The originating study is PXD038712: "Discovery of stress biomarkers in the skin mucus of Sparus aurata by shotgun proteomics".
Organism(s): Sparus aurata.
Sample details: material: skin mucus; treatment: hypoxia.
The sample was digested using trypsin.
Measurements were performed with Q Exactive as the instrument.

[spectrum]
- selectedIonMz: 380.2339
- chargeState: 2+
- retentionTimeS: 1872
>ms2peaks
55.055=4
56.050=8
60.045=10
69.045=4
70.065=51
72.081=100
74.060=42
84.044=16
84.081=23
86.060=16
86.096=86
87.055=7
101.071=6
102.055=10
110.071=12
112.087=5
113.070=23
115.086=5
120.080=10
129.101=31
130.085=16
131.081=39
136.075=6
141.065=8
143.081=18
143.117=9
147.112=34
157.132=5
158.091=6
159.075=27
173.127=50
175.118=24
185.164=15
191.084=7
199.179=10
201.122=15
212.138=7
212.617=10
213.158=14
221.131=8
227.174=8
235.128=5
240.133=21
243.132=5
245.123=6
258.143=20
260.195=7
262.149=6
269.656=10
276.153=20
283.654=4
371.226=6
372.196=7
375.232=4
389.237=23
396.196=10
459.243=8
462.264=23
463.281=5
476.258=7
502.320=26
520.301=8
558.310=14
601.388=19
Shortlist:
#1 GTVLLEK (95%)
Modifications: none | Molecular formula: C34H62N8O11 | Precursor mass error: -0.7 ppm | Share of listed intensity explained: 64% | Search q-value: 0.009 | Source protein: Coronin (coro1a, A0A671YCK9) | Protein positions: 263-269 | Taxon: Sparus aurata | Neutral mass: 758.453 Da
Annotation:
- y1+, 147.112
- y2+, 276.153
- y3+, 389.237
- y4+, 502.320
- y5+, 601.388
- b2+, 159.075
- b3+, 258.143
- b4+, 371.226
- y1-H2O+, 129.101
- y1-NH3+, 130.085
- b2-H2O+, 141.065
- b3-H2O+, 240.133
- a2+, 131.081
- int(TV-CO), 173.127
- int(VL-CO), 185.164
- int(LL-CO), 199.179
- int(TV), 201.122
- int(VL), 213.158
- int(LL), 227.174
- int(LE), 243.132
- Imm-V, 72.081
- Imm-T, 74.060
- Imm-E-H2O, 84.044
- Imm-K-NH3, 84.081
- Imm-L/I, 86.096
- Imm-E, 102.055